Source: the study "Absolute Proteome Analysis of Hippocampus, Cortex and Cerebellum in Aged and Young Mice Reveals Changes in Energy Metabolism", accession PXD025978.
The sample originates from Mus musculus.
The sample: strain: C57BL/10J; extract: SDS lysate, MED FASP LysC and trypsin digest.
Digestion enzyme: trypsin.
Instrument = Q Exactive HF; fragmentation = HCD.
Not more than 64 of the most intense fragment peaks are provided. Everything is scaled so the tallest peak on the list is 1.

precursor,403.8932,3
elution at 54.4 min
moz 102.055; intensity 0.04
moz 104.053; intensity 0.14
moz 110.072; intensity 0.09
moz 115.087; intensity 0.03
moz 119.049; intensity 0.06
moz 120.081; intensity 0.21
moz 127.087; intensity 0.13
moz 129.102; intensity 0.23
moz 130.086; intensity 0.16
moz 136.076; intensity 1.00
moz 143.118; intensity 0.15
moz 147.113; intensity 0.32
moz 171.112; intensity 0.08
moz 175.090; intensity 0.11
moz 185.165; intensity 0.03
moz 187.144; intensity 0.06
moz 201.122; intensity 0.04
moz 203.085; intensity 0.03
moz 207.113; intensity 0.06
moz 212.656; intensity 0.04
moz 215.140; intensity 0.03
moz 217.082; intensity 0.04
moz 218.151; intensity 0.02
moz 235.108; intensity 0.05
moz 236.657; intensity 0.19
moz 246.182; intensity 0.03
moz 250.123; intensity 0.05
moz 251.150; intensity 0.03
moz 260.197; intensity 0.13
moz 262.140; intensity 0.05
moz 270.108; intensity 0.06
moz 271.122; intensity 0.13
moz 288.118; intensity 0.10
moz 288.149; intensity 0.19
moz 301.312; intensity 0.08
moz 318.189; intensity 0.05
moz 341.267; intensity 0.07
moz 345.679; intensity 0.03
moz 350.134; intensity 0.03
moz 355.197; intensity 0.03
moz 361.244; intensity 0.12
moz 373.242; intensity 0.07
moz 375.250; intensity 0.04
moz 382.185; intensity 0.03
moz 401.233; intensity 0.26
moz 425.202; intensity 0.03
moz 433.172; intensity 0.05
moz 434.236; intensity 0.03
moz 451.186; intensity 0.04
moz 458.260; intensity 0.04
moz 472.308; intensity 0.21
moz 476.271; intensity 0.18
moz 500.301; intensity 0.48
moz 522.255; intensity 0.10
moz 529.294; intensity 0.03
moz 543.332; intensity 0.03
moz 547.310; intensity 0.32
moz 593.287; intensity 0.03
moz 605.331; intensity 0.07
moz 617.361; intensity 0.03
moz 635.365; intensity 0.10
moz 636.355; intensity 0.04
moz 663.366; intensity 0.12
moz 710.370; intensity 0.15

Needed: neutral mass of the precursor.
First m/z − 1.00728, then × 3: 1208.658 Da.

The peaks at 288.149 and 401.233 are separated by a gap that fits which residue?
Gap of 113.084 observed, consistent with residue mass 113.084 for leucine or isoleucine (L/I).

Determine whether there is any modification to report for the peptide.
The answer is no.

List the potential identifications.
* MRLVYADTIK	0.99

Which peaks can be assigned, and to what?
136.076 [imm. Y], 500.301 [b4], 547.310 [y5], 147.113 [y1], 401.233 [b3], 129.102 [y1-H2O], 472.308 [a4], 288.149 [b2], 476.271 [y4], 130.086 [y1-NH3], 710.370 [y6], 104.053 [imm. M], 271.122 [b2-NH3], 260.197 [y2], 663.366 [b5], 361.244 [y3], 288.118 [internal-ADT], 373.242 [a3], 270.108 [internal-ADT-H2O], 207.113 [internal-YA-CO], 187.144 [internal-TI-CO], 235.108 [internal-YA], 451.186 [internal-YADT], 217.082 [internal-DT], 458.260 [y4-H2O], 201.122 [b3^2+], 350.134 [internal-YAD], 215.140 [internal-TI], 529.294 [y5-H2O]

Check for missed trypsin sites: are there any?
Missed cleavage count: 1; located after R2.

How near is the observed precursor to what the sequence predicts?
The calculated m/z equals 403.8935; accordingly, the error equals -0.8 ppm.

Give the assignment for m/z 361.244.
m/z 361.244 corresponds to y3, i.e. the last 3 residues (TIK), charge 1+.

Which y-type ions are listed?
y1, y2, y3, y4, y5 and y6.